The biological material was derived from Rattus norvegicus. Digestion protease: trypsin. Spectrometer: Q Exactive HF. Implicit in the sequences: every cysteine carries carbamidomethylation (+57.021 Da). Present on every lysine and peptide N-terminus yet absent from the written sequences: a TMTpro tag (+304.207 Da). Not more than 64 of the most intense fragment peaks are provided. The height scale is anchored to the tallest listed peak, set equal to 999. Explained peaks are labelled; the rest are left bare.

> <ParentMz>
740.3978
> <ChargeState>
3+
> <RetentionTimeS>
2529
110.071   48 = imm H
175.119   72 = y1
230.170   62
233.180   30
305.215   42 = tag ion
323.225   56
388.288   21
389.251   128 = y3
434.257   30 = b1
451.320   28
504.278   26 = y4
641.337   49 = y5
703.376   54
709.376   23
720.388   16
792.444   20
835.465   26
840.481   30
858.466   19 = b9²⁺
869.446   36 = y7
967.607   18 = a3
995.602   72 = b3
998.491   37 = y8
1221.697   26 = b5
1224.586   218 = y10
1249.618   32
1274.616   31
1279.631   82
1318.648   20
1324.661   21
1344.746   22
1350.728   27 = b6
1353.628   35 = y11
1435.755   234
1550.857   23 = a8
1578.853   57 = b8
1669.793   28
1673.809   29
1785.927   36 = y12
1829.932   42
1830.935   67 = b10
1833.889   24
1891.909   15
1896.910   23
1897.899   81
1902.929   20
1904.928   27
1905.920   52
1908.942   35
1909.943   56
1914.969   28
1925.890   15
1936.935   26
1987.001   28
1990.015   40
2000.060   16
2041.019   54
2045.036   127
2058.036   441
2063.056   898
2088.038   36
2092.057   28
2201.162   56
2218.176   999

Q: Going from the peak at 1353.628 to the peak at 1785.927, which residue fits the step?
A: The match is lysine (K) with a TMTpro tag: gap 432.299, residue mass 432.302.

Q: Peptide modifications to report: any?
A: Negative.

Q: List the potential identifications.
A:
- EKEPEEEVHDLTR (confidence 0.99)

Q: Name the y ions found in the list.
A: y1, y3, y4, y5, y7, y8, y10, y11 and y12.

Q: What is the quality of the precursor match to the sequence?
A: Theoretical m/z = 740.3982, thus error = -0.5 ppm.

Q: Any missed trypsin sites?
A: 1 missed: after K2.

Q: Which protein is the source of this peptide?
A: FERM domain containing kindlin 3 (Fermt3, B2GVB9), residues 154 to 166.